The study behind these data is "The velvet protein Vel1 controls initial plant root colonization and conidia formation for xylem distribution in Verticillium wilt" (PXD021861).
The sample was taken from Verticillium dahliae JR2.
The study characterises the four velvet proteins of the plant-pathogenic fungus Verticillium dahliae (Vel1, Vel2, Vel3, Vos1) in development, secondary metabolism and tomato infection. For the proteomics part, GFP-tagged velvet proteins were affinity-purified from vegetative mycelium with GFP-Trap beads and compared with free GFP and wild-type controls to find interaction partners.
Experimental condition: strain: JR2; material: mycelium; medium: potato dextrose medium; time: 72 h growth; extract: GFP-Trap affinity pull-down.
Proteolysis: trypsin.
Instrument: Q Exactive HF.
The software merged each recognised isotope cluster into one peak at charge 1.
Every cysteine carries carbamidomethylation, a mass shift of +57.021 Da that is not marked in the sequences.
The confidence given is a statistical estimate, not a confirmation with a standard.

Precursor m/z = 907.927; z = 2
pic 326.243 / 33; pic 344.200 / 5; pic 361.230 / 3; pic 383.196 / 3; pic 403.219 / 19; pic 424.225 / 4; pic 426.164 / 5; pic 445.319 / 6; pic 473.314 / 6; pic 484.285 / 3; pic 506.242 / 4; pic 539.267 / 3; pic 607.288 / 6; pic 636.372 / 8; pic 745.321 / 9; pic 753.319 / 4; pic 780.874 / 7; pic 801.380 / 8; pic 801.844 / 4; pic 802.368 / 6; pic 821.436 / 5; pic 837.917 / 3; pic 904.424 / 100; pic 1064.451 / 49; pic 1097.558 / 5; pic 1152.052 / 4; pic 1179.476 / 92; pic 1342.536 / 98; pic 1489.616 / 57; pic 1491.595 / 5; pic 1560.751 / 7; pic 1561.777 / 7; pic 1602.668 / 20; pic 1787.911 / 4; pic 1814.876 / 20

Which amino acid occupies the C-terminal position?
R, that is, arginine.

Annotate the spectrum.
{"y4": 506.242, "y5": 607.288, "y8": 904.424, "y9": 1064.451, "y10": 1179.476, "y11": 1342.536, "y12": 1489.616, "y12²⁺": 745.321, "y13": 1602.668, "y13²⁺": 801.844, "b3": 326.243, "b4": 473.314, "b5": 636.372, "a4": 445.319, "int LFY": 424.225, "int FYD": 426.164}

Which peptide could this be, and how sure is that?
LVLFYDCPEATMEAR
Conf.: 99%

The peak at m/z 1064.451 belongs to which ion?
m/z 1064.451 is identified as y9, representing the last 9 residues (CPEATMEAR), charge 1+.

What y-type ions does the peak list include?
y4, y5, y8, y9, y10, y11, y12 and y13.